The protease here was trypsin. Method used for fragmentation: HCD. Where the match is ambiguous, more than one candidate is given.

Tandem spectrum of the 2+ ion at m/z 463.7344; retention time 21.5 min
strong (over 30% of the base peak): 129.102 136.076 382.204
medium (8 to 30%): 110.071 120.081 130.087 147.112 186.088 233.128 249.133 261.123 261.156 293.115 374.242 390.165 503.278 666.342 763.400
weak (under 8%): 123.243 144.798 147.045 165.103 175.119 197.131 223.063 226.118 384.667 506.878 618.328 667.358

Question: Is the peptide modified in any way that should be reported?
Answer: The answer is no.

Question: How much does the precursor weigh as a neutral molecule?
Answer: The value is 925.454 Da, the product of (m/z − 1.00728) and 2.

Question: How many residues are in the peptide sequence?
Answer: 7 residues in total.

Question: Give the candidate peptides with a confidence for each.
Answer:
- YPYEINK: 99%

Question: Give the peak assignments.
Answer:
- y(1)-H2O+, 129.102
- y(1)-NH3+, 130.087
- immonium Y, 136.076
- y(1)+, 147.112
- a(2)+, 233.128
- b(2)+, 261.123
- y(2)+, 261.156
- internal YE, 293.115
- y(3)+, 374.242
- y(6)++, 382.204
- internal PYE, 390.165
- y(4)+, 503.278
- y(5)+, 666.342
- y(6)+, 763.400